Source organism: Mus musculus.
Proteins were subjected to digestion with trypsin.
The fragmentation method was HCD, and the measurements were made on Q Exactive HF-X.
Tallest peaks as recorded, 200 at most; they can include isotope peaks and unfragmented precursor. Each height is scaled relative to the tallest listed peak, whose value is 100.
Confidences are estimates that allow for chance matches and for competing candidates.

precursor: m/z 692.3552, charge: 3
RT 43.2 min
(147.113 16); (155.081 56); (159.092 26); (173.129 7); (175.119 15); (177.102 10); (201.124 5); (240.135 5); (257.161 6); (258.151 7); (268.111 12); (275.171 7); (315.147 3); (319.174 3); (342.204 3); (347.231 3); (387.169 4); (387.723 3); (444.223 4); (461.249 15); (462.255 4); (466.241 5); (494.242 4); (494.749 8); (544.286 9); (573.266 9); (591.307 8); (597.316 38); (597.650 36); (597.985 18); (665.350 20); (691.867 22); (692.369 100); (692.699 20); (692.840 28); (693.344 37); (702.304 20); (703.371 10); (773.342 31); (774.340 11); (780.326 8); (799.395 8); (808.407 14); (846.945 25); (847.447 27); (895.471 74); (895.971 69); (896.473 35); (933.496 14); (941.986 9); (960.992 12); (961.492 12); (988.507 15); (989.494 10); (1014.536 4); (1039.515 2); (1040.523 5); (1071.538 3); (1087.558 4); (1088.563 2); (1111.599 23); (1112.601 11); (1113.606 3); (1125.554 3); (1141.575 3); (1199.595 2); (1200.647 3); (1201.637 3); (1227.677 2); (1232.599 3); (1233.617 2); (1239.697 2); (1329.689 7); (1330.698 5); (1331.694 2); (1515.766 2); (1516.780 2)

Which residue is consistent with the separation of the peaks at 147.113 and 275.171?
The observed gap, 128.058, agrees with the residue mass of glutamine (Q), 128.059.

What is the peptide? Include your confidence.
GPMPPNRISHGEVLEWQK 0.99

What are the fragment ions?
y15^2+	895.471
y15^2+ isotope	895.971
b2	155.081
y15^3+	597.316
y15^3+ isotope	597.650
y15^2+ 2nd isotope	896.473
y14^2+ isotope	847.447
immonium W	159.092
y14^2+	846.945
y15^3+ 2nd isotope	597.985
y1	147.113
y3	461.249
y8	988.507
y16^2+	960.992
y16^2+ isotope	961.492
b3-18	268.111
y5	703.371
y4-17	573.266
b15-17^2+	799.395
int IS-28	173.129
y2	275.171
y2-18	257.161
int IS	201.124
y7^2+	466.241
b10	1087.558
y3 isotope	462.255
y3-17	444.223
int EVL	342.204
int WQ	315.147
y9	1125.554
b10 isotope	1088.563
Looks chimeric with: RSEAEEAITSFNGHKPPGSSEPITVK/4 at m/z 692.85, with y3 347.231, b6 702.304, b7 773.342, y11 1111.599, y12 1239.697